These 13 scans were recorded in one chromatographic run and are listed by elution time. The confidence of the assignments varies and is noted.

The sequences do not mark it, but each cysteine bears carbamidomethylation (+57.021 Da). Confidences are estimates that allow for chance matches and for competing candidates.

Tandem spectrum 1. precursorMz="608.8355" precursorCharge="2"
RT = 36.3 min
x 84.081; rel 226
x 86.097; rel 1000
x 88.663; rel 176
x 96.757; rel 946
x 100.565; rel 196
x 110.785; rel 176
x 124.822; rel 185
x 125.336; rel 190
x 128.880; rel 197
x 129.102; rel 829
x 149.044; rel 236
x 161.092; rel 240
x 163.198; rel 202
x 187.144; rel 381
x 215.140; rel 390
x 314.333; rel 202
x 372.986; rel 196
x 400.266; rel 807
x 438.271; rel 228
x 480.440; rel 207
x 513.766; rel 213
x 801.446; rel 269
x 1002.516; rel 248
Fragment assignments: 400.266 y3, 801.446 y7, 1002.516 y9, 215.140 b2, 129.102 y1-H2O, 187.144 a2, 84.081 Imm-K-NH3, 86.097 Imm-L/I
Peptide call: LTNSSQSVPRK
Chance of being right: 0.90
Chemical formula: C50H89N17O18 | Matched intensity: 52% | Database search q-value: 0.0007 | Neutral mass: 1215.656 Da | Residues the ladder does not order: L1-T2, N3-S4, S5-V8, P9-K11

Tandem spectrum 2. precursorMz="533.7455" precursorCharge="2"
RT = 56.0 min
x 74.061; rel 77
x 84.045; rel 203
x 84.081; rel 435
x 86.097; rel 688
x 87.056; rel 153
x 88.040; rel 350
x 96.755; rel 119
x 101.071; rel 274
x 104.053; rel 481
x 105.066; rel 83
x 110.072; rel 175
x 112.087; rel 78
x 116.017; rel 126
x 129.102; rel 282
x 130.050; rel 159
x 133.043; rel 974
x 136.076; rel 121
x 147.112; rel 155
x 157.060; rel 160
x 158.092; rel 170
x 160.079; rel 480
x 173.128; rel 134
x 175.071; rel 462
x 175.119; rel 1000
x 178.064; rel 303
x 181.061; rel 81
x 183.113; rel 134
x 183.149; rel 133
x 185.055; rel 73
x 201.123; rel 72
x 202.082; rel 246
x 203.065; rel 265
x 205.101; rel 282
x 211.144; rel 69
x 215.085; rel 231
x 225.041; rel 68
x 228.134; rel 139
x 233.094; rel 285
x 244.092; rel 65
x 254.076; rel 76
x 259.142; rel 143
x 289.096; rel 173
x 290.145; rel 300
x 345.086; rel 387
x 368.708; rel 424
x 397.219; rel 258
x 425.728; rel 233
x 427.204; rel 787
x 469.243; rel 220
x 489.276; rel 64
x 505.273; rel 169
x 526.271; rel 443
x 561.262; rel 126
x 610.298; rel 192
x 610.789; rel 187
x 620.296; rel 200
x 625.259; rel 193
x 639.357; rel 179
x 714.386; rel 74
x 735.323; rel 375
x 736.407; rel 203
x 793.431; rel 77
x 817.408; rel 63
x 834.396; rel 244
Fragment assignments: 175.119 y1, 505.273 y5, 620.296 y6, 735.323 y7, 834.396 y8, 233.094 b2, 158.092 y1-NH3, 215.085 b2-H2O, 205.101 a2, 74.061 Imm-T, 88.040 Imm-D, 104.053 Imm-M, 112.087 Imm-R-NH3
Peptide call: MTVDDTTAGR
Chance of being right: 0.99
Chemical formula: C41H71N13O18S | Matched intensity: 25% | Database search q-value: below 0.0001 | Neutral mass: 1065.476 Da | Residues the ladder does not order: M1-T2, T6-G9
Likely interfering peptide: DSCQGDSGGPLVHDR (3+, m/z 533.90): 203.065 b2, 290.145 y2, 427.204 y3, 526.271 y4, 639.357 y5, 736.407 y6, 793.431 y7

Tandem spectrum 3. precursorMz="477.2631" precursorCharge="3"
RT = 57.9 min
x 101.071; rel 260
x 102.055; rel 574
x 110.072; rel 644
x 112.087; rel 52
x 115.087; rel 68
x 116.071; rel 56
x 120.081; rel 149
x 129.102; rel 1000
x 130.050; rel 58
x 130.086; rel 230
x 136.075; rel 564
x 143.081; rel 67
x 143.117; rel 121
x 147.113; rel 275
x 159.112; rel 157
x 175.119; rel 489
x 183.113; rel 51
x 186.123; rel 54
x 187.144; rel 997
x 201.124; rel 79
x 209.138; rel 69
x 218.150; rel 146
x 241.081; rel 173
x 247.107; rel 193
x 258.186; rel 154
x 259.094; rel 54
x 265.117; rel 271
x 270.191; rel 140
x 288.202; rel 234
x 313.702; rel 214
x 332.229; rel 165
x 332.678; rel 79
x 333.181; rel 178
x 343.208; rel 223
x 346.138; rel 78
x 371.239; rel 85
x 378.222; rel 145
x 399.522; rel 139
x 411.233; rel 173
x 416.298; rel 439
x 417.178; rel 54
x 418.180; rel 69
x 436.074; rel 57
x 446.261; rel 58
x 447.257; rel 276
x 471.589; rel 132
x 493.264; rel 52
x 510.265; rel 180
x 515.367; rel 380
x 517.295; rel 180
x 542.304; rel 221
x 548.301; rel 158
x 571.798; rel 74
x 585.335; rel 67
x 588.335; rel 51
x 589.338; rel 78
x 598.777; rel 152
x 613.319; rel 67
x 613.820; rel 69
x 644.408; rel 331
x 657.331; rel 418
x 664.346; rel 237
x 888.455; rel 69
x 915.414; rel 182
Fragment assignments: 175.119 y1, 288.202 y2, 416.298 y3, 515.367 y4, 258.186 y4 2+, 644.408 y5, 270.191 b2, 371.239 b3, 186.123 b3 2+, 542.304 b5, 657.331 b6, 915.414 b8, 571.798 b10 2+, 313.702 y5-H2O 2+, 378.222 y6-H2O 2+, 411.233 b4-NH3, 471.589 prec-NH3 3+, 102.055 Imm-E, 112.087 Imm-R-NH3
Peptide call: RLTGNDEEVKLR
Chance of being right: 0.80
Also possible: RLTGNDEEVKIR (0.20)
Neutral mass: 1428.767 Da

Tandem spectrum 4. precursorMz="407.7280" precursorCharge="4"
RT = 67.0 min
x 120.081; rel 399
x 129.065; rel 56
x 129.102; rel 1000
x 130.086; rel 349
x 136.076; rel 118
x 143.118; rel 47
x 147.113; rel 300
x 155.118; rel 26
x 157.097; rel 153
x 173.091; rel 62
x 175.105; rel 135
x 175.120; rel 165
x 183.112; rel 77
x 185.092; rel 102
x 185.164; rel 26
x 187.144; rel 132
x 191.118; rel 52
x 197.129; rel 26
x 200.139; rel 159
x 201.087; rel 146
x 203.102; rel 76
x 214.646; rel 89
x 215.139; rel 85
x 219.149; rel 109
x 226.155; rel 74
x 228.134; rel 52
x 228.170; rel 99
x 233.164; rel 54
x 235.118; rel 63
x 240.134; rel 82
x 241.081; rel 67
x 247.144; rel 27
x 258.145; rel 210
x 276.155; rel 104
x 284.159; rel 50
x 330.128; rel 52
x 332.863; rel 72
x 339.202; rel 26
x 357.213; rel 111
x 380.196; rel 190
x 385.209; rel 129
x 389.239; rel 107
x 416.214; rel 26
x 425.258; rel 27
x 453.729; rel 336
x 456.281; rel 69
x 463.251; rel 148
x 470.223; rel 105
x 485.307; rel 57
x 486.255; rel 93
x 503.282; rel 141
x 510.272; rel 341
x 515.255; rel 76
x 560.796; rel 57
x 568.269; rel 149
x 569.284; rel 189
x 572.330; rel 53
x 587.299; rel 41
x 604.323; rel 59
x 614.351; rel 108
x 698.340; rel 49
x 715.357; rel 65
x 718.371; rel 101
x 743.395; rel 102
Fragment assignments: 147.113 y1, 276.155 y2, 389.239 y3, 503.282 y4, 604.323 y5, 228.170 b2, 357.213 b3, 456.281 b4, 463.251 b8 2+, 129.102 y1-H2O, 130.086 y1-NH3, 258.145 y2-H2O, 486.255 y4-NH3, 587.299 y5-NH3, 339.202 b3-H2O, 470.223 int PKED
Peptide call: VKEVPKEDVTNIEK
Chance of being right: 0.99
Chemical formula: C71H122N18O25 | Matched intensity: 38% | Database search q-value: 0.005 | Neutral mass: 1626.883 Da | Residues the ladder does not order: V1-K2, P5-D8

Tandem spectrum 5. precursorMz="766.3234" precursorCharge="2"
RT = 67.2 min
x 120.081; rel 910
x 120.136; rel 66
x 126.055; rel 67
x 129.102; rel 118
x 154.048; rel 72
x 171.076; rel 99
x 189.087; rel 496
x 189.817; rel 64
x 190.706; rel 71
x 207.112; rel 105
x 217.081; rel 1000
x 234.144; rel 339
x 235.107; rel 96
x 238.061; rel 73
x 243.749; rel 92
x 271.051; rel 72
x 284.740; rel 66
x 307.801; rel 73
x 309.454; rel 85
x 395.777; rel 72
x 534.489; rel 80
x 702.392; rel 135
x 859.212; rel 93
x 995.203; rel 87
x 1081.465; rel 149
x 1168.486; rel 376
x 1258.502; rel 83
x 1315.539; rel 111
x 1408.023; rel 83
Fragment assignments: 234.144 y2, 1081.465 y10, 1168.486 y11, 1315.539 y12, 217.081 b2, 129.102 y1-H2O, 189.087 a2, 207.112 int FS-CO, 235.107 int FS, 120.081 Imm-F
Peptide call: SEFSSDDDTQSVSK
Chance of being right: 0.90
Chemical formula: C61H94N16O30 | Matched intensity: 71% | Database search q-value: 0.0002 | Neutral mass: 1530.632 Da | Residues the ladder does not order: S1-E2, S5-V12, S13-K14

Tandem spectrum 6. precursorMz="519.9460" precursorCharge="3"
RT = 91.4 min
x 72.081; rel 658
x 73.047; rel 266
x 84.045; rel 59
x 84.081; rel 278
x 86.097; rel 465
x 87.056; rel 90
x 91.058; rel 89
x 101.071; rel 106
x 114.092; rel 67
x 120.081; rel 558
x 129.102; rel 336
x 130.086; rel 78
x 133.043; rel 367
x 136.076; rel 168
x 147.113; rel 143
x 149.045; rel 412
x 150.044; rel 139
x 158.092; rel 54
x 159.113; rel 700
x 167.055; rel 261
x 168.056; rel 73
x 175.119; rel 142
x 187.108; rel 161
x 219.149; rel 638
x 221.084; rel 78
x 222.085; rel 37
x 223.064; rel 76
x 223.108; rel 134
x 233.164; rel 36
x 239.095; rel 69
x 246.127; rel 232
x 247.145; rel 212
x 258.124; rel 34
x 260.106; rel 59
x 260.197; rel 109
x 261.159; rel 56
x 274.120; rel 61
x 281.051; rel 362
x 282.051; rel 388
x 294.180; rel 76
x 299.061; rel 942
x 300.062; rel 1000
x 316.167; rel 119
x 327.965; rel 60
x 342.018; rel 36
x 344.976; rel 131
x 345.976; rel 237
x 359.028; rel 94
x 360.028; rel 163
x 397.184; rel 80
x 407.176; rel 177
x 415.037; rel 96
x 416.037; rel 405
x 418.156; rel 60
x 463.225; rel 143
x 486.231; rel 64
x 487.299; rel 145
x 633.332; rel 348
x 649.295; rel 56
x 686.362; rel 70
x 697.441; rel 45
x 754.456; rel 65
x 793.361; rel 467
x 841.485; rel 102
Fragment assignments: 175.119 y1, 487.299 y4, 697.441 y6, 754.456 y7, 841.485 y8, 686.362 y13 2+, 187.108 b2, 158.092 y1-NH3, 159.113 a2, 72.081 Imm-V, 84.045 Imm-Q-NH3, 84.081 Imm-K-NH3, 86.097 Imm-L/I, 101.071 Imm-Q
Peptide call: SVSSQDLSGPIPSKR
Chance of being right: 0.90
Chemical formula: C65H112N20O24 | Matched intensity: 23% | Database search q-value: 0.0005 | Neutral mass: 1556.816 Da | Residues the ladder does not order: S1-V2, S3-L7, P10-I11, P12-K14
Likely interfering peptide: FVCLGGSSGR (2+, m/z 520.25): 247.145 b2, 407.176 b3, 463.225 y5, 633.332 y7, 793.361 y8

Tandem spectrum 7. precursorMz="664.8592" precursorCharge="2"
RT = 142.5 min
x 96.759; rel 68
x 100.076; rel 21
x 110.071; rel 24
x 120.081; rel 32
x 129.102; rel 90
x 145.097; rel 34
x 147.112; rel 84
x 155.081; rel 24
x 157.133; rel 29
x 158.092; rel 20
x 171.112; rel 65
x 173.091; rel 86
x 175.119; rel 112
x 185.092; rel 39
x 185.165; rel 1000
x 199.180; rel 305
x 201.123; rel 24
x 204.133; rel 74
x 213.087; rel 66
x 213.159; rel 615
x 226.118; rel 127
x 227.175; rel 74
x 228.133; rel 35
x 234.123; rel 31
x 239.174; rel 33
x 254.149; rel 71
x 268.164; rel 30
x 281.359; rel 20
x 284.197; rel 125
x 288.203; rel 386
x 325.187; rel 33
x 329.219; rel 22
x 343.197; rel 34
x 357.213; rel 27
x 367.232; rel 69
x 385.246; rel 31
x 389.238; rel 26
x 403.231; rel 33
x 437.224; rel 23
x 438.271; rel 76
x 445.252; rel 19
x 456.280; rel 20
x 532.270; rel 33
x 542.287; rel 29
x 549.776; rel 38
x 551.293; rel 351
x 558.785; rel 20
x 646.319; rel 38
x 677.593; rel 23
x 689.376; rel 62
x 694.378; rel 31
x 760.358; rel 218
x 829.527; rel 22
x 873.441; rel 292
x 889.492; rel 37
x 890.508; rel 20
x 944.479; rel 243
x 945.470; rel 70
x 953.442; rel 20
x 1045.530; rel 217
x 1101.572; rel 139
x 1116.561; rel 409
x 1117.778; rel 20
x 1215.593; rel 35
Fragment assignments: 175.119 y1, 288.203 y2, 403.231 y3, 532.270 y4, 646.319 y5, 760.358 y6, 873.441 y7, 437.224 y7 2+, 944.479 y8, 1045.530 y9, 1116.561 y10, 558.785 y10 2+, 213.159 b2, 284.197 b3, 385.246 b4, 456.280 b5, 158.092 y1-NH3, 549.776 y10-H2O 2+, 367.232 b4-H2O, 438.271 b5-H2O, 185.165 a2, 145.097 int AT-CO, 155.081 int AT-H2O, 171.112 int VA, 173.091 int AT, 228.133 int LN, 343.197 int VATA, 357.213 int ATAL
Peptide call: IVATALNNEDLR
Chance of being right: 0.99
Chemical formula: C56H97N17O20 | Matched intensity: 66% | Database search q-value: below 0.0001 | Neutral mass: 1327.704 Da | Residues the ladder does not order: I1-V2

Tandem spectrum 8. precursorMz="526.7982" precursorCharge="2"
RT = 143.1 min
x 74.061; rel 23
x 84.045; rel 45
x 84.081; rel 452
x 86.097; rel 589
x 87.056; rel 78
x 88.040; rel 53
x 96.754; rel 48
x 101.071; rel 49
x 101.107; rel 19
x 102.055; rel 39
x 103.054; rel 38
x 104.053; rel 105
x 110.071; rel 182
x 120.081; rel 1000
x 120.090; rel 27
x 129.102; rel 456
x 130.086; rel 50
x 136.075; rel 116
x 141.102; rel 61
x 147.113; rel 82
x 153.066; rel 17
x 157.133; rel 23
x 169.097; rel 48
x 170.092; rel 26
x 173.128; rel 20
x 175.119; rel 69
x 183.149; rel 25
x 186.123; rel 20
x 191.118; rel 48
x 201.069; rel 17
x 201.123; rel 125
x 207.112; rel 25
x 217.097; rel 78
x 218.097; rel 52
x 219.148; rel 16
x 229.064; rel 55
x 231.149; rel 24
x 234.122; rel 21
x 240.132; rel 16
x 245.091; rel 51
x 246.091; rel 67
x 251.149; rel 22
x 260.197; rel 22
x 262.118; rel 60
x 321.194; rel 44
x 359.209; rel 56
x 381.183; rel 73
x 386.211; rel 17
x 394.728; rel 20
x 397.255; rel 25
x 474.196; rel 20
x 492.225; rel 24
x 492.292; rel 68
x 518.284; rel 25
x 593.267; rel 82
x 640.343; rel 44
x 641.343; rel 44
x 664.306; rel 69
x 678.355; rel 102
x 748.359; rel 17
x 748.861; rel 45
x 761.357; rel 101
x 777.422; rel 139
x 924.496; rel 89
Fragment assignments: 175.119 y1, 492.292 y4, 678.355 y6, 777.422 y7, 924.496 y8, 101.107 a1, 518.284 prec-NH3 2+, 84.081 Imm-K-NH3, 86.097 Imm-L/I, 88.040 Imm-D, 120.081 Imm-F
Peptide call: KFVADGIFR
Chance of being right: 0.98
Chemical formula: C50H77N13O12 | Matched intensity: 47% | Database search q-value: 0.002 | Neutral mass: 1051.582 Da | Residues the ladder does not order: A4-D5, G6-F8

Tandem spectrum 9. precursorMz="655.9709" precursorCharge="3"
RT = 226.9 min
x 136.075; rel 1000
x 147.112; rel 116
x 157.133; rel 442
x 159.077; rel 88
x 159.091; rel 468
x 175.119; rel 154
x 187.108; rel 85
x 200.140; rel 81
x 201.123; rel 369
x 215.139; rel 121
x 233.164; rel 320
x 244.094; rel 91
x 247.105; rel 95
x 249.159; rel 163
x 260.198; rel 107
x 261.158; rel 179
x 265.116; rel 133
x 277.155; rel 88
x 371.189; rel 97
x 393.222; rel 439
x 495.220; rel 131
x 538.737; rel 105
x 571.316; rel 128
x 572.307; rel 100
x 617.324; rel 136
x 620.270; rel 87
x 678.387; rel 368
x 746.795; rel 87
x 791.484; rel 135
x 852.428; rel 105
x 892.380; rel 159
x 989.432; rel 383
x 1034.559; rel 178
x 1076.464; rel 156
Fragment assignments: 147.112 y1, 892.380 y7, 989.432 y8, 495.220 y8 2+, 1076.464 y9, 538.737 y9 2+, 371.189 b3, 617.324 b5, 215.139 a2, 159.091 Imm-W
Peptide call: IEQFVLCSPNDNESWK
Chance of being right: 0.90
Chemical formula: C86H128N22O29S | Matched intensity: 27% | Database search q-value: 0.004 | Neutral mass: 1964.891 Da | Residues the ladder does not order: I1-Q3, F4-V5, L6-C7, N10-W15

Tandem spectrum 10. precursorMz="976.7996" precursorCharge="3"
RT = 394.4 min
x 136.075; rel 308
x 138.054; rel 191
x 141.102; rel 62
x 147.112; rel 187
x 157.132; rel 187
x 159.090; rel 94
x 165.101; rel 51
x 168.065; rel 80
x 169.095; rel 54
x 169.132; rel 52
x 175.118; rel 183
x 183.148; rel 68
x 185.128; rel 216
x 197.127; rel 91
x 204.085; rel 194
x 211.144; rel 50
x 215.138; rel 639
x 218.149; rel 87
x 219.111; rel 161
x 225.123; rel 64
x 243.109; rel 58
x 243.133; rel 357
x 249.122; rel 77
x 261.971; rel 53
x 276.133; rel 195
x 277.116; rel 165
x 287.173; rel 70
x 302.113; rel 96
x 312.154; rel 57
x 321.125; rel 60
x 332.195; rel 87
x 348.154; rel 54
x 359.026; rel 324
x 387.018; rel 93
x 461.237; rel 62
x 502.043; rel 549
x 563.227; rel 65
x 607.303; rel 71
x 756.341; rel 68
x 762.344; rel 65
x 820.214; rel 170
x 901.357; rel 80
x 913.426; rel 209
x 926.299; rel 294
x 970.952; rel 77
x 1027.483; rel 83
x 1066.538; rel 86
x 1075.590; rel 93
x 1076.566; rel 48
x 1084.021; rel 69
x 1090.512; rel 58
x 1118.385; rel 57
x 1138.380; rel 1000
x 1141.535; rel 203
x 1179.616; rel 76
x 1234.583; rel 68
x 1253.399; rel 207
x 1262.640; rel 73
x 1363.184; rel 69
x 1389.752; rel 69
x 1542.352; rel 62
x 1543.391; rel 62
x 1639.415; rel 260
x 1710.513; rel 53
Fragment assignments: 147.112 y1, 218.149 y2, 1075.590 y9, 913.426 y15 2+, 970.952 y16 2+, 1027.483 y17 2+, 1084.021 y18 2+, 1141.535 y19 2+, 1234.583 y20 2+, 185.128 b2, 332.195 b3, 461.237 b4, 762.344 b6, 157.132 a2, 348.154 int AFE, 136.075 Imm-Y, 159.090 Imm-W
Peptide call: IAFEWDLLDYEAEEEPLRAQYEAK
Chance of being right: 0.90
Chemical formula: C134H194N30O44 | Matched intensity: 23% | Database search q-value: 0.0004 | Neutral mass: 2927.377 Da | Residues the ladder does not order: I1-A2, Y10-E15, P16-E22

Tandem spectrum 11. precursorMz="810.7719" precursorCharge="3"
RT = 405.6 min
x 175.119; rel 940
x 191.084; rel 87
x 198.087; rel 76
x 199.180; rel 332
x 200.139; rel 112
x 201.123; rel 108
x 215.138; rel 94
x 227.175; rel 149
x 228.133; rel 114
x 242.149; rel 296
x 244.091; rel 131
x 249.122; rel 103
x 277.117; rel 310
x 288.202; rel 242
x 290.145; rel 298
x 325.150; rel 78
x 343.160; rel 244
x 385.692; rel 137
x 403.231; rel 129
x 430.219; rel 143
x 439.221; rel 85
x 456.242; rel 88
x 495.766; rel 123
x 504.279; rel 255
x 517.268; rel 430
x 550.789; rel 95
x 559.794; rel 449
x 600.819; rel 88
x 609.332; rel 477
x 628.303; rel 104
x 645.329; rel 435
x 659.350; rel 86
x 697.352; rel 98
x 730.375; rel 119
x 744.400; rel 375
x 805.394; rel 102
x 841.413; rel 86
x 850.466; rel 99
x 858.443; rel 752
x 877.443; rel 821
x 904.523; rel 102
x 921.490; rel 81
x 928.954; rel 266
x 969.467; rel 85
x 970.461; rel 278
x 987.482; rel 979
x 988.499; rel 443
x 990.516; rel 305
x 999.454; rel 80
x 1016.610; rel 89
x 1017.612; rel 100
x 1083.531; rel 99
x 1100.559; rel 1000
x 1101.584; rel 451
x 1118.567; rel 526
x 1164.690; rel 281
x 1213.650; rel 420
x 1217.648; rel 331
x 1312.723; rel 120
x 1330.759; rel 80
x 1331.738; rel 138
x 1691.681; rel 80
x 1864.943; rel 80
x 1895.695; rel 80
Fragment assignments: 175.119 y1, 290.145 y2, 403.231 y3, 517.268 y4, 645.329 y5, 744.400 y6, 858.443 y7, 987.482 y8, 1100.559 y9, 550.789 y9 2+, 1213.650 y10, 1312.723 y11, 504.279 b4, 877.443 b8, 439.221 b8 2+, 990.516 b9, 495.766 b9 2+, 1118.567 b10, 559.794 b10 2+, 1217.648 b11, 609.332 b11 2+, 1330.759 b12, 628.303 y5-NH3, 841.413 y7-NH3, 969.467 y8-H2O, 970.461 y8-NH3, 1083.531 y9-NH3, 430.219 b8-H2O 2+, 600.819 b11-NH3 2+, 199.180 int LI-CO, 200.139 int QV-CO, 227.175 int LI, 228.133 int QV, 242.149 int IQ, 244.091 int EN, 249.122 int FE-CO, 277.117 int FE, 325.150 int EVN-H2O, 343.160 int EVN, 456.242 int IENV
Peptide call: KFEVNTSAIQVLIENVQNLDR
Chance of being right: 0.99
Chemical formula: C106H176N30O35 | Matched intensity: 78% | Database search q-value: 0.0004 | Neutral mass: 2429.294 Da | Residues the ladder does not order: K1-V4, N5-A8

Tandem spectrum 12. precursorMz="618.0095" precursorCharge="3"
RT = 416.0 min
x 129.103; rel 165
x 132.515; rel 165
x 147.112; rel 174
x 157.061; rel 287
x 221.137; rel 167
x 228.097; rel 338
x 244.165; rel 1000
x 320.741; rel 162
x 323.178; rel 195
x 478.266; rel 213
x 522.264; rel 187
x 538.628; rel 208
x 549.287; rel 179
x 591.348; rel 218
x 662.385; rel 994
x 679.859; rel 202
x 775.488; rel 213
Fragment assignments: 147.112 y1, 244.165 y2, 478.266 y4, 591.348 y5, 662.385 y6, 129.103 y1-H2O, 157.061 b2-H2O, 228.097 b3-H2O
Peptide call: SSAYIVLDDLIALSFPK
Chance of being right: 0.90
Chemical formula: C87H138N18O26 | Matched intensity: 67% | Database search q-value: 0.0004 | Neutral mass: 1851.007 Da | Residues the ladder does not order: S1-I11, S14-F15

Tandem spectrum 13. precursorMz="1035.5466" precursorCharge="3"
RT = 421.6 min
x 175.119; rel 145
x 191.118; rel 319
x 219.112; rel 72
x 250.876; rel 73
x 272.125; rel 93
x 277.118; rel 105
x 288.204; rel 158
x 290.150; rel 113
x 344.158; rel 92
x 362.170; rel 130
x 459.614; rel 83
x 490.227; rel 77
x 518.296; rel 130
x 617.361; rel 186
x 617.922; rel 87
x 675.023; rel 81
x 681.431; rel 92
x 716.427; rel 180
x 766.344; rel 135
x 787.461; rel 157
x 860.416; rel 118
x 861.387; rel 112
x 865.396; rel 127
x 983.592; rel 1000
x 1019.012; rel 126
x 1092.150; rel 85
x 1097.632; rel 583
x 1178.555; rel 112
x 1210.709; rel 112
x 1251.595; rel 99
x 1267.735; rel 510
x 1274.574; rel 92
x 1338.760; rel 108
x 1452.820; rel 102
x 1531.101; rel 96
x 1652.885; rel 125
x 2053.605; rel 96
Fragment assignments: 175.119 y1, 288.204 y2, 518.296 y4, 617.361 y5, 716.427 y6, 787.461 y7, 983.592 y9, 1097.632 y10, 1210.709 y11, 1267.735 y12, 1338.760 y13, 1452.820 y14, 1652.885 y16, 219.112 b2, 290.150 b3, 490.227 b5, 766.344 b7, 865.396 b8, 191.118 a2, 272.125 int AEA, 277.118 int FE, 344.158 int PYT-H2O, 362.170 int PYT
Peptide call: AFAEAFEVIPYTLAENAGLNPVAVVTELR
Chance of being right: 0.99
Chemical formula: C143H222N34O43 | Matched intensity: 78% | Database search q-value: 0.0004 | Neutral mass: 3103.618 Da | Residues the ladder does not order: A1-F2, E4-A5, F6-E7, I9-L13, A14-E15, P21-V22, T26-E27

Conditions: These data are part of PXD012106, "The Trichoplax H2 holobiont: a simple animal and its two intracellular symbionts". The sample comes from Trichoplax sp. H2. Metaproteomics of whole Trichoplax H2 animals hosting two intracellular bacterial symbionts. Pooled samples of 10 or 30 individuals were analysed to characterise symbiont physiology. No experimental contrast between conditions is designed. Proteins were proteolysed with trypsin. MS/MS on Q Exactive, fragmentation by HCD.